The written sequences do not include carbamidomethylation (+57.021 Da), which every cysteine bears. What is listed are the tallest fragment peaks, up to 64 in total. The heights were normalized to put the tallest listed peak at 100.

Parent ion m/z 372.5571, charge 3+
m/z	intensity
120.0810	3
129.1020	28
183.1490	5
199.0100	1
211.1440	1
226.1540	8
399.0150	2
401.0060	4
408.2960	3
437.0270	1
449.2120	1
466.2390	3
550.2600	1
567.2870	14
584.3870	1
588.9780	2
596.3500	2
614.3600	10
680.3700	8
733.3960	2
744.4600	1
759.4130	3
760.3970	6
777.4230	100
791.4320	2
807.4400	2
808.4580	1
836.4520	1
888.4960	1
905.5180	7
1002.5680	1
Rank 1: IPKPITQRY
Certainty: secure, 99%
Calculated mass: 1114.6499 Da | Mass error: -0.4 ppm | Explained intensity: 72% | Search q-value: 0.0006 | Observed mass: 1114.649 Da
Assigned peaks:
y3 +QRY: 466.2390
y4 +T: 567.2870
y5 +I: 680.3700
y6 +P: 777.4230
y7 +K: 905.5180
y8 +P: 1002.5680
b2 +IP: 211.1440
y3-NH3: 449.2120
y4-NH3: 550.2600
y6-H2O: 759.4130
y6-NH3: 760.3970
y7-NH3: 888.4960
a2: 183.1490
PK internal: 226.1540
PITQR internal: 596.3500

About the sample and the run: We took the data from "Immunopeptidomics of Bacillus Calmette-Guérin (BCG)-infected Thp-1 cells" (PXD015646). The sample: organism: Homo sapiens infected with Mycobacterium bovis BCG; strain: THP-1; material: macrophage-like cells (PMA-differentiated); treatment: infection with BCG-GFP; extract: HLA class I-bound peptides (W6/32 immunoprecipitation); fraction: pooled even HPLC fractions. The samples were not digested with a protease. Mass spectrometer used: Orbitrap Fusion Lumos.